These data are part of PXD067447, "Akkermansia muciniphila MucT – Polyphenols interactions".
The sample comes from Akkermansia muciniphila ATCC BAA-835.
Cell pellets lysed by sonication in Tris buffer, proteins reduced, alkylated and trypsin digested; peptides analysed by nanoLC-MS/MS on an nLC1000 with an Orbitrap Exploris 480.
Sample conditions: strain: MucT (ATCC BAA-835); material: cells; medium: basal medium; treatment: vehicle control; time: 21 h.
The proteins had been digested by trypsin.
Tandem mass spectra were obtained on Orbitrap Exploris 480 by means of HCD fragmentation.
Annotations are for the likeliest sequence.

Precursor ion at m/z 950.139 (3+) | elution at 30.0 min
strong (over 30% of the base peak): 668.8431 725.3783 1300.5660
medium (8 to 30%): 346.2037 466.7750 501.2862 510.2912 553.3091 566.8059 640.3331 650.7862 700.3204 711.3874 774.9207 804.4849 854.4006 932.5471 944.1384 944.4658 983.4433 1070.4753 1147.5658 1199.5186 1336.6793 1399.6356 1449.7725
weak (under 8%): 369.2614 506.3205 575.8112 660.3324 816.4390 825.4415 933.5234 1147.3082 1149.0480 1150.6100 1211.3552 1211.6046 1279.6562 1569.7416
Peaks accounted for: y4 (553.3091); y7 (854.4006); y8 (983.4433); y9 (1070.4753); y10 (1199.5186); y11 (1300.5660); y11 2+ (650.7862); y12 (1399.6356); y12 2+ (700.3204); y14 (1569.7416); b3 (369.2614); b4 (506.3205); b6 2+ (346.2037); b7 (804.4849); b8 (932.5471); b8 2+ (466.7750); b9 2+ (510.2912); b10 (1150.6100); b10 2+ (575.8112); b11 (1279.6562); b11 2+ (640.3331); b12 (1336.6793); b12 2+ (668.8431); b13 (1449.7725); b13 2+ (725.3783); b14 2+ (774.9207); b15 2+ (825.4415); b9-H2O 2+ (501.2862); b10-H2O 2+ (566.8059); b12-NH3 2+ (660.3324); b15-H2O 2+ (816.4390); parent-H2O 3+ (944.1384); parent-NH3 3+ (944.4658)
Best match: RLVHNALQSMEGIVTESEEGDSRYK
P(correct): 99%
Alternatives: none found
Modified residues: none
Calculated mass: 2847.3821 Da
Bond coverage: 16 of 24
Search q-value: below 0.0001
From protein: KH domain-containing protein (CXT95_09190, A0A2N8HZ16)
Residues: 118-142
Protein's organism: Akkermansia muciniphila
Observed mass: 2847.395 Da
Residues whose order the peaks leave open: R1-V3, N5-A6, E19-D21, S22-K25